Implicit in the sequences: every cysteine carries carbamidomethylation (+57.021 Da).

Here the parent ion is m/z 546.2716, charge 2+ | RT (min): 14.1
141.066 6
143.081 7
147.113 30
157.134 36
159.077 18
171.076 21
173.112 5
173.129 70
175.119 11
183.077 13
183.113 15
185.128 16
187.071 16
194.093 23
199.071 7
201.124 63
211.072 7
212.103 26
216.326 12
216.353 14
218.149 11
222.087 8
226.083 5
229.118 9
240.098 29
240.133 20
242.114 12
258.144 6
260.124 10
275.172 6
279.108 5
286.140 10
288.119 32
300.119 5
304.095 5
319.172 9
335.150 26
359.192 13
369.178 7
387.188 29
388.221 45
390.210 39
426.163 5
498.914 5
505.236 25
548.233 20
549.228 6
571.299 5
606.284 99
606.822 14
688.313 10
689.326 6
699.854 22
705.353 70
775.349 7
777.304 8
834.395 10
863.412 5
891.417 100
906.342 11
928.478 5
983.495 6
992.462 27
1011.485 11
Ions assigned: 175.119 y1 | 319.172 y3 | 390.210 y4 | 505.236 y5 | 606.284 y6 | 705.353 y7 | 834.395 y8 | 891.417 y9 | 992.462 y10 | 201.124 b2 | 258.144 b3 | 387.188 b4 | 183.113 b2-H2O | 240.133 b3-H2O | 369.178 b4-H2O | 173.129 a2 | 359.192 a4 | 141.066 int(TG-H2O) | 159.077 int(TG) | 187.071 int(GE) | 229.118 int(EV) | 286.140 int(GEV) | 288.119 int(TGE)
First choice: VTGEVTDASGR
Estimated confidence: high, 99%
Lower-ranked matches: -
Mods: none; Calculated mass: 1090.5255 Da; Error: +2.9 ppm; Cleavages seen: 9 of 10; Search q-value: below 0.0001; Source protein: Oxysterol-binding protein (OSBP, E1BPW1); Residues: 628-638; Stretches of unproven order: S9-G10

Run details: The biological material was derived from Bos taurus. Experimental condition: material: anterior pituitary; time: 21 weeks of age. Digested with trypsin. Run on Q Exactive HF, fragmented with HCD.